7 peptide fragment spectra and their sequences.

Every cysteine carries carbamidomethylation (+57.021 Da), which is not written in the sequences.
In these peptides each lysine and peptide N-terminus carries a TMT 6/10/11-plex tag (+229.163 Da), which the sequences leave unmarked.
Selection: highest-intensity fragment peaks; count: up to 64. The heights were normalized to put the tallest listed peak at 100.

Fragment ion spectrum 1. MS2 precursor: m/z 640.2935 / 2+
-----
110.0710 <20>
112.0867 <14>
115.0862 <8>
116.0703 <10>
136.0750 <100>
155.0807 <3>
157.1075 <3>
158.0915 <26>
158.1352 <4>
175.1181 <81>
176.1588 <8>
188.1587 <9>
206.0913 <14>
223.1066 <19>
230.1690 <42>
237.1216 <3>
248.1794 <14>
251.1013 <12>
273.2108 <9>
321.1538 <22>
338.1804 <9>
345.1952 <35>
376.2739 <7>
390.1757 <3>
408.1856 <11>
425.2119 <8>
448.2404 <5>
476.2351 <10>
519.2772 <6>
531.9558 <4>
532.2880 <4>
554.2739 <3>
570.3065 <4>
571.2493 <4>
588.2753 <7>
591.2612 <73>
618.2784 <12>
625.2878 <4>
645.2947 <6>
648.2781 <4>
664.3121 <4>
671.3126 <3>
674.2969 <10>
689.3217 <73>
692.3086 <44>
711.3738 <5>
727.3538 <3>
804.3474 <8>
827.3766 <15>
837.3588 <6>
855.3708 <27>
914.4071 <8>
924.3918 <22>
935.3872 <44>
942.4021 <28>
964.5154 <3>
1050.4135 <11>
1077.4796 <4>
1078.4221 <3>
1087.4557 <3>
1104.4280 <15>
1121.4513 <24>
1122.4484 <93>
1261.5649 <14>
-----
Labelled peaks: 175.1181 (y1+), 338.1804 (y2+), 425.2119 (y3+), 588.2753 (y4+), 689.3217 (y5+), 804.3474 (y6+), 935.3872 (y7+), 345.1952 (b1+), 476.2351 (b2+), 591.2612 (b3+), 692.3086 (b4+), 855.3708 (b5+), 942.4021 (b6+), 157.1075 (y1-H2O+), 158.0915 (y1-NH3+), 321.1538 (y2-NH3+), 408.1856 (y3-NH3+), 571.2493 (y4-NH3+), 671.3126 (y5-H2O+), 674.2969 (b4-H2O+), 837.3588 (b5-H2O+), 924.3918 (b6-H2O+), 1087.4557 (b7-H2O+), 448.2404 (a2+), 664.3121 (a4+), 827.3766 (a5+), 914.4071 (a6+), 223.1066 (int YS-CO), 251.1013 (int YS), 112.0867 (imm R-NH3), 136.0750 (imm Y), 230.1690 (whole tag)
Matches:
#1 DMDTYSYR, near certain, 99%
Calculated mass: 1278.5753 Da
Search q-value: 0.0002

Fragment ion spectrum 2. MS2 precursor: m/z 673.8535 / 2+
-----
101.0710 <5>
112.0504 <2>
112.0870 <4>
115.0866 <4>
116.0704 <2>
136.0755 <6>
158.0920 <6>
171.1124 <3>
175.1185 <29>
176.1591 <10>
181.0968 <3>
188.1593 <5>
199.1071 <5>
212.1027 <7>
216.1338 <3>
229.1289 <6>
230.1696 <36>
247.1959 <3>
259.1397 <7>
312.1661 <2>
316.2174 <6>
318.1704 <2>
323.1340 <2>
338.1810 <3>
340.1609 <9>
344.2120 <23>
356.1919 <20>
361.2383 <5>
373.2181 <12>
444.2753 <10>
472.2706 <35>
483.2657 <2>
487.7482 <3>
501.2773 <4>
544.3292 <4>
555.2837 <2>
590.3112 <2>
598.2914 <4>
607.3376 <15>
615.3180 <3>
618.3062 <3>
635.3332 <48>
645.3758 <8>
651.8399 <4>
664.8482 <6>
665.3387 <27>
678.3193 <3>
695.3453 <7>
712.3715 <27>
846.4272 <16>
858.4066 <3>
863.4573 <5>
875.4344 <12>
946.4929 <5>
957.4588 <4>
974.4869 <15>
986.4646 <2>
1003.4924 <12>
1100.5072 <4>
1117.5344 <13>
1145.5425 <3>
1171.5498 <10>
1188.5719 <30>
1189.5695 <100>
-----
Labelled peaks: 175.1185 (y1+), 373.2181 (y3+), 501.2773 (y4+), 615.3180 (y5+), 712.3715 (y6+), 875.4344 (y7+), 1003.4924 (y8+), 344.2120 (b1+), 472.2706 (b2+), 635.3332 (b3+), 846.4272 (b5+), 974.4869 (b6+), 158.0920 (y1-NH3+), 259.1397 (y2-NH3+), 356.1919 (y3-NH3+), 483.2657 (y4-H2O+), 598.2914 (y5-NH3+), 695.3453 (y6-NH3+), 858.4066 (y7-NH3+), 986.4646 (y8-NH3+), 618.3062 (b3-NH3+), 957.4588 (b6-NH3+), 316.2174 (a1+), 444.2753 (a2+), 607.3376 (a3+), 946.4929 (a6+), 664.8482 (parent-H2O++), 665.3387 (parent-NH3++), 171.1124 (int PT-CO), 181.0968 (int PT-H2O), 199.1071 (int PT), 212.1027 (int PN), 340.1609 (int PNQ), 101.0710 (imm Q), 112.0870 (imm R-NH3), 136.0755 (imm Y), 230.1696 (whole tag)
Matches:
#1 NQYPNQPTR, near certain, 99%
Calculated mass: 1345.6942 Da
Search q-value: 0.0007

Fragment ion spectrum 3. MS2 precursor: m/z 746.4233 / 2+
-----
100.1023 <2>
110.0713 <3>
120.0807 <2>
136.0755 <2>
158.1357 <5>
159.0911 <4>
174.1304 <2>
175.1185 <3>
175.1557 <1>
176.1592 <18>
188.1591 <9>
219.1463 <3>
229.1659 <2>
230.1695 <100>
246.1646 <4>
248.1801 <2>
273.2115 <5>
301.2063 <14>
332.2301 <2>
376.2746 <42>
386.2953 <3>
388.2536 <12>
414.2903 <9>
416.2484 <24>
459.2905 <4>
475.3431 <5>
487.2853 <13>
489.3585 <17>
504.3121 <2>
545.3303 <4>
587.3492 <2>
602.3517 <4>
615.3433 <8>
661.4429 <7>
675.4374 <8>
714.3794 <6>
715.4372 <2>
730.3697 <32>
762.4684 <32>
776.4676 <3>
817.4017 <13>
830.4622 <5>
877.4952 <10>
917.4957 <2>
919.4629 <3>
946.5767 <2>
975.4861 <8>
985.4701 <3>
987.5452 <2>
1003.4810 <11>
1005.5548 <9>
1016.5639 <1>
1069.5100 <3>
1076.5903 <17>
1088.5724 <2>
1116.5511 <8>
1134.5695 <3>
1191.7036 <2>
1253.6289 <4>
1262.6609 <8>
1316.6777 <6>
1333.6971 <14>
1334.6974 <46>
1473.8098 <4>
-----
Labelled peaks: 376.2746 (y1+), 489.3585 (y2+), 675.4374 (y3+), 762.4684 (y4+), 877.4952 (y5+), 1005.5548 (y6+), 1076.5903 (y7+), 416.2484 (b1+), 487.2853 (b2+), 615.3433 (b3+), 730.3697 (b4+), 817.4017 (b5+), 1003.4810 (b6+), 987.5452 (y6-H2O+), 985.4701 (b6-H2O+), 388.2536 (a1+), 459.2905 (a2+), 587.3492 (a3+), 975.4861 (a6+), 159.0911 (imm W), 230.1695 (whole tag)
Matches:
#1 WAQDSWLK, near certain, 99%
Calculated mass: 1490.8287 Da
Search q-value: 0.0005

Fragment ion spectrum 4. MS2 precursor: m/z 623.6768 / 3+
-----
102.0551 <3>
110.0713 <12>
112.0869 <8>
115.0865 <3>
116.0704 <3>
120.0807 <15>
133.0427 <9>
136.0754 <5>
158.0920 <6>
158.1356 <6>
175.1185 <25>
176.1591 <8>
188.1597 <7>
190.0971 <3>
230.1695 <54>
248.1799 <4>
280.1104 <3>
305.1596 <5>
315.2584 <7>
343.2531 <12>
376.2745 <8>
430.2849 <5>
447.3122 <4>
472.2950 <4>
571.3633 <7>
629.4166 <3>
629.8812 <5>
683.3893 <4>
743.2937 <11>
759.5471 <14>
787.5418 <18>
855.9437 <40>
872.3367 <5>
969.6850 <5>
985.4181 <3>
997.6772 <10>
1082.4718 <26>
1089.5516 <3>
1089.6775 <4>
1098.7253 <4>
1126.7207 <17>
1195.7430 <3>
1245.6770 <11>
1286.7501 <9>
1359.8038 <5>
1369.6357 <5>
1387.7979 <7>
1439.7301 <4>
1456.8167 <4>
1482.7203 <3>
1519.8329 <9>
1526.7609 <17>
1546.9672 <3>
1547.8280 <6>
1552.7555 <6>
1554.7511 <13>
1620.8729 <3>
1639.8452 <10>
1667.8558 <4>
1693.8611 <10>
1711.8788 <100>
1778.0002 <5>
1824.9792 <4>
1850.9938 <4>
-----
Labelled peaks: 175.1185 (y1+), 743.2937 (y5+), 872.3367 (y6+), 985.4181 (y7+), 1082.4718 (y8+), 1439.7301 (y9+), 1526.7609 (y10+), 343.2531 (b1+), 430.2849 (b2+), 787.5418 (b3+), 997.6772 (b5+), 1126.7207 (b6+), 1286.7501 (b7+), 1387.7979 (b8+), 1547.8280 (b9+), 158.0920 (y1-NH3+), 305.1596 (y2-NH3+), 315.2584 (a1+), 759.5471 (a3+), 969.6850 (a5+), 1098.7253 (a6+), 1359.8038 (a8+), 1519.8329 (a9+), 102.0551 (imm E), 112.0869 (imm R-NH3), 120.0807 (imm F), 133.0427 (imm C(cam)), 230.1695 (whole tag)
Matches:
#1 LSKPLECTCFR, near certain, 99%
Calculated mass: 1868.0054 Da
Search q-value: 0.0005

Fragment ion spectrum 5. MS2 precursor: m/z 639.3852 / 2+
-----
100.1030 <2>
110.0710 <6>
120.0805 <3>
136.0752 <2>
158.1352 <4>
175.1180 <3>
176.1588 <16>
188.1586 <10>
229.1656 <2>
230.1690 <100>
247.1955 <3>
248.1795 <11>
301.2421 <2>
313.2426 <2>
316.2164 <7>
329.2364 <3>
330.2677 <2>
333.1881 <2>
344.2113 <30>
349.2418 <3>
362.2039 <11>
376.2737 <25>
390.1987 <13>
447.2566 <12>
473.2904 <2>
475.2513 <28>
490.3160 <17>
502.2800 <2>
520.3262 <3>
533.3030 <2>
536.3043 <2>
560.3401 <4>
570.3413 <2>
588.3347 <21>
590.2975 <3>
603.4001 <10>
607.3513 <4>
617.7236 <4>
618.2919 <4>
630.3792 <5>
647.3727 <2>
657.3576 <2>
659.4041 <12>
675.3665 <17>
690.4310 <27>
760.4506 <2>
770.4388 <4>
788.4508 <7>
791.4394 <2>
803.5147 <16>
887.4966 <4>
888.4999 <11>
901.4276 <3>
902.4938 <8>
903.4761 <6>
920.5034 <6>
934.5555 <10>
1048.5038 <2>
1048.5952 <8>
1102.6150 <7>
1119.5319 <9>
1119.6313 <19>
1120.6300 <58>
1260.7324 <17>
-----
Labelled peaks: 376.2737 (y1+), 490.3160 (y2+), 603.4001 (y3+), 690.4310 (y4+), 803.5147 (y5+), 934.5555 (y6+), 344.2113 (b1+), 475.2513 (b2+), 588.3347 (b3+), 675.3665 (b4+), 788.4508 (b5+), 902.4938 (b6+), 473.2904 (y2-NH3+), 657.3576 (b4-H2O+), 770.4388 (b5-H2O+), 316.2164 (a1+), 447.2566 (a2+), 560.3401 (a3+), 647.3727 (a4+), 760.4506 (a5+), 630.3792 (parent-H2O++), 230.1690 (whole tag)
Matches:
#1 NMLSLNK, near certain, 99%
Calculated mass: 1276.7579 Da
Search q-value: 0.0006

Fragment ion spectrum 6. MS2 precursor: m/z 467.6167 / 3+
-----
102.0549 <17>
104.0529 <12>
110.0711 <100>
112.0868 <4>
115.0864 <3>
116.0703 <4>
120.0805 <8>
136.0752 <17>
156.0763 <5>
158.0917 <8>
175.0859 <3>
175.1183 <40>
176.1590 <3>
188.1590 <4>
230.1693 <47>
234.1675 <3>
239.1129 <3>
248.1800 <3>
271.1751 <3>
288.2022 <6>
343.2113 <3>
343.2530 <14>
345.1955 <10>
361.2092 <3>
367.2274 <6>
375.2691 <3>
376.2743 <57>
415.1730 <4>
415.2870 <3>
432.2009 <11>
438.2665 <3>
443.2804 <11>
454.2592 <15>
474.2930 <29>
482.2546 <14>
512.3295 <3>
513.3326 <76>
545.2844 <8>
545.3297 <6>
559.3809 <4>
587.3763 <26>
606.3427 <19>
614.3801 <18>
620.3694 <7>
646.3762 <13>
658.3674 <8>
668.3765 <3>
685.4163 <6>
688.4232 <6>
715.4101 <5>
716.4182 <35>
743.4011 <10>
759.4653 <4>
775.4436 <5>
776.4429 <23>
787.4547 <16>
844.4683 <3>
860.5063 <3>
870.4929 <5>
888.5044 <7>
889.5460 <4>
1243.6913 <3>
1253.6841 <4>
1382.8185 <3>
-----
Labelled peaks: 376.2743 (y1+), 513.3326 (y2+), 614.3801 (y3+), 685.4163 (y4+), 343.2113 (y4++), 343.2530 (b1+), 474.2930 (b2+), 587.3763 (b3+), 716.4182 (b4+), 787.4547 (b5+), 888.5044 (b6+), 870.4929 (b6-H2O+), 559.3809 (a3+), 688.4232 (a4+), 759.4653 (a5+), 860.5063 (a6+), 239.1129 (int TH), 102.0549 (imm E), 104.0529 (imm M), 110.0711 (imm H), 230.1693 (whole tag)
Matches:
#1 LMLEATHK, near certain, 99%
Calculated mass: 1399.8263 Da
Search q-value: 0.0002

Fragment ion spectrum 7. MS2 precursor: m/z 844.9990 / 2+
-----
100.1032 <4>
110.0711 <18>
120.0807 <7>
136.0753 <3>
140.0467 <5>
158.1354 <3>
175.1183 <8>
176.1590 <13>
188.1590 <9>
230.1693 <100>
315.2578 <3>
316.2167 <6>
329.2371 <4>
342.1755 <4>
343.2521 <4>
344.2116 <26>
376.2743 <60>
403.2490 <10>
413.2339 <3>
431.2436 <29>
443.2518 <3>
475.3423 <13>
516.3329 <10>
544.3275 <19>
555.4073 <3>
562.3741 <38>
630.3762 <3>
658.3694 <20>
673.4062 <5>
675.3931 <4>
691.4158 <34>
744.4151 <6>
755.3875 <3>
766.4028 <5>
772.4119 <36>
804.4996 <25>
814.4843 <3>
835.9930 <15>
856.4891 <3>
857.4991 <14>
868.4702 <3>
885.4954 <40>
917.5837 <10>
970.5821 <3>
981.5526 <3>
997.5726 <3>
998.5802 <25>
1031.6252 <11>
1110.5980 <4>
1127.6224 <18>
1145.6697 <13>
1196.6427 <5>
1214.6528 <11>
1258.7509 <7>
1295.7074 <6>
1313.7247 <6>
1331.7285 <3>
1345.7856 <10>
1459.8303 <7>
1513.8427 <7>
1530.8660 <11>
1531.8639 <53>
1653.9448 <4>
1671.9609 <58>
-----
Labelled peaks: 376.2743 (y1+), 475.3423 (y2+), 562.3741 (y3+), 691.4158 (y4+), 804.4996 (y5+), 917.5837 (y6+), 1031.6252 (y7+), 1145.6697 (y8+), 1258.7509 (y9+), 1345.7856 (y10+), 344.2116 (b1+), 431.2436 (b2+), 544.3275 (b3+), 658.3694 (b4+), 772.4119 (b5+), 885.4954 (b6+), 998.5802 (b7+), 1127.6224 (b8+), 1214.6528 (b9+), 1313.7247 (b10+), 673.4062 (y4-H2O+), 413.2339 (b2-H2O+), 755.3875 (b5-NH3+), 868.4702 (b6-NH3+), 981.5526 (b7-NH3+), 1110.5980 (b8-NH3+), 1196.6427 (b9-H2O+), 1295.7074 (b10-H2O+), 316.2167 (a1+), 403.2490 (a2+), 516.3329 (a3+), 630.3762 (a4+), 744.4151 (a5+), 857.4991 (a6+), 970.5821 (a7+), 835.9930 (parent-H2O++), 342.1755 (int LNN), 443.2518 (int LIES), 230.1693 (whole tag)
Matches:
#1 NSLNNLIESVK, near certain, 99%
Calculated mass: 1687.9874 Da
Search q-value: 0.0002

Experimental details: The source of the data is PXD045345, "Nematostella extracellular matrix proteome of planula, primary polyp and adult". Origin (species): Nematostella vectensis. Proteins were cut into peptides with trypsin. Mass spectrometer used: Q Exactive.